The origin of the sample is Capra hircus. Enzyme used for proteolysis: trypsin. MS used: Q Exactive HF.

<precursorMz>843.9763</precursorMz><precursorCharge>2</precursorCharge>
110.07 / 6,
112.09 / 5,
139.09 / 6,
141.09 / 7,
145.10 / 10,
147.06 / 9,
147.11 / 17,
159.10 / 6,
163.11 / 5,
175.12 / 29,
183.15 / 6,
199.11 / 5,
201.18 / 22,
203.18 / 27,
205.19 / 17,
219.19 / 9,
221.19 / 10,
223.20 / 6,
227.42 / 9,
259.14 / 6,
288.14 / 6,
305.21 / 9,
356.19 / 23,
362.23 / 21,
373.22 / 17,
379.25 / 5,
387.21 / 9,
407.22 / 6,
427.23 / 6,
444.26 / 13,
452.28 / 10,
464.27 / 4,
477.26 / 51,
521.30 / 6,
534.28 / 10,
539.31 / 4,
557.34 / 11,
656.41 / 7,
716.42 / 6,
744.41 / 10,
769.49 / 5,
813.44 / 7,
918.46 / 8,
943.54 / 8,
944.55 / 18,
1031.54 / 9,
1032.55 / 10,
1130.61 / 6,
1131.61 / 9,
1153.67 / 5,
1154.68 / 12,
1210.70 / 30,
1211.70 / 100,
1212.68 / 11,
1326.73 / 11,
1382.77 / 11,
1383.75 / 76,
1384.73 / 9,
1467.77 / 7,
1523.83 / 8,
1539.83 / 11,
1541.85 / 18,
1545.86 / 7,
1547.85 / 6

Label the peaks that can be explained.
y1 175.12, y3 373.22, y4 444.26, y5 557.34, y6 656.41, y7 769.49, y8 943.54, y10 1153.67, y11 1210.70, b1 362.23, b2 477.26, b3 534.28, b5 744.41, b6 918.46, b7 1031.54, b8 1130.61, y2-NH3 259.14, y3-NH3 356.19, y4-NH3 427.23, a5 716.42, C(pam)LV internal 387.21, imm. R-NH3 112.09

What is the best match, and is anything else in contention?
(itraq8)-GDGPIC(pam)LVLAPTR - 90%